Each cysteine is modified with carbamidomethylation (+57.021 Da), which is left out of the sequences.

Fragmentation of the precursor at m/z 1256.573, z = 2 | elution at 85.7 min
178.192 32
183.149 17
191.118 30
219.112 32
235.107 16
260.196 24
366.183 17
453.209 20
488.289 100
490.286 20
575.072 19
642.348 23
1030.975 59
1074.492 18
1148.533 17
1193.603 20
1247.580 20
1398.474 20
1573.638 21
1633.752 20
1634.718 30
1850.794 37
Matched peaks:
  260.196 y2
  488.289 y4
  1633.752 y13
  219.112 b2
  366.183 b3
  453.209 b4
  191.118 a2
  1247.580 prec-H2O^2
  235.107 int FS
Sequences that fit: {"FAFSPLSEEEEEDEQKEPMLK": "90%"}
Modified residues: none
Molecular formula: C110H166N24O41S
Bonds covered: 6 of 20
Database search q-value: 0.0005
Protein match: Transmembrane protein 87A (TMEM87A, Q8NBN3)
Location: 469-489
Precursor neutral mass: 2511.131 Da
Order not shown by the fragments: F1-A2, P5-E8, E9-E17, P18-M19, L20-K21

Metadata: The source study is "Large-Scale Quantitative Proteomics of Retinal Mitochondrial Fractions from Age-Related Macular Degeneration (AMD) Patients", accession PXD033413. Organism(s): Homo sapiens. Recorded for this sample: material: retinal pigment epithelium, organelle-enriched fraction; clinical group: no AMD (Minnesota Grading System stage 1). Digested with trypsin. Tandem mass spectra were obtained on Orbitrap Fusion Lumos.